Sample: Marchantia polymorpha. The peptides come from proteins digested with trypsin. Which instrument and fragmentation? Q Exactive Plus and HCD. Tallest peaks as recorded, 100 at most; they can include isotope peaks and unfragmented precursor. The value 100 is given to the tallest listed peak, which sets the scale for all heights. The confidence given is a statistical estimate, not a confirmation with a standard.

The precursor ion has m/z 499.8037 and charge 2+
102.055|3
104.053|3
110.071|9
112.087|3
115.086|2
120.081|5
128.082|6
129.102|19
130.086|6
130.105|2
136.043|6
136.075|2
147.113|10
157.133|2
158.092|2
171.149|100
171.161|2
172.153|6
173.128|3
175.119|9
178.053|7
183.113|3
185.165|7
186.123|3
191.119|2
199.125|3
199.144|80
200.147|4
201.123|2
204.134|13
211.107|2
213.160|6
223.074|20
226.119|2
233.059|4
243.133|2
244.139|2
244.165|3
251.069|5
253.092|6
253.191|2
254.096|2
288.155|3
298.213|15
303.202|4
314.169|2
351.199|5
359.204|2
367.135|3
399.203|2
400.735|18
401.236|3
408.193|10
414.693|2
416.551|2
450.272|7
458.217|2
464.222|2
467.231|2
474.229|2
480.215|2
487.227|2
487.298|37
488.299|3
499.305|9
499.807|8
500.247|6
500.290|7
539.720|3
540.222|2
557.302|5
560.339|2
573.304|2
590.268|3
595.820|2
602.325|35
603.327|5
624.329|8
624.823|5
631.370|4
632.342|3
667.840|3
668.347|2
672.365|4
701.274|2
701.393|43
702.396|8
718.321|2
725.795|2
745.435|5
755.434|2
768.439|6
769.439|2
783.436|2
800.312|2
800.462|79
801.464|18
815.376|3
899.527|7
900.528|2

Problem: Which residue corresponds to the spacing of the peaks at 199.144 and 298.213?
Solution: A residue mass of 99.068, that of valine (V), matches the observed gap of 99.069.

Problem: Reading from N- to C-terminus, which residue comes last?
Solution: K = lysine.

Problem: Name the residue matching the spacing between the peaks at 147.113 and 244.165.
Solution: Delta = 97.052; match: proline (P) (residue mass 97.053).

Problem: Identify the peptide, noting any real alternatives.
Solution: VVVVDSRPK, 99%

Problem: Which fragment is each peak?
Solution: 112.087: Imm-R-17, 129.102: y(1)-18, 130.086: y(1)-17, 130.105: y(1)-18 13C, 147.113: y(1), 171.149: a(2), 172.153: a(2) 13C, 199.144: b(2), 200.147: b(2) 13C, 244.139: SR internal, 244.165: y(2), 298.213: b(3), 314.169: VVD internal, 351.199: y(6)^2+, 400.735: y(7)^2+, 401.236: y(7)^2+ 13C, 450.272: y(8)^2+, 487.298: y(4), 488.299: y(4) 13C, 602.325: y(5), 603.327: y(5) 13C, 701.393: y(6), 702.396: y(6) 13C, 755.434: b(7), 783.436: y(7)-17, 800.462: y(7), 801.464: y(7) 13C, 899.527: y(8), 900.528: y(8) 13C

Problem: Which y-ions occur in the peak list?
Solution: y1, y2, y4, y5, y6, y7 and y8.

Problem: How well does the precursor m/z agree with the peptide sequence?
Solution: +0.8 ppm, based on a calculated m/z of 499.8033.

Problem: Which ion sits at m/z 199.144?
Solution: The signal at m/z 199.144 is annotated b(2): the first 2 residues (VV), charge 1+.

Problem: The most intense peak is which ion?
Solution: Ion a(2) is the peak at m/z 171.149: the first 2 residues (VV), charge 1+, minus CO.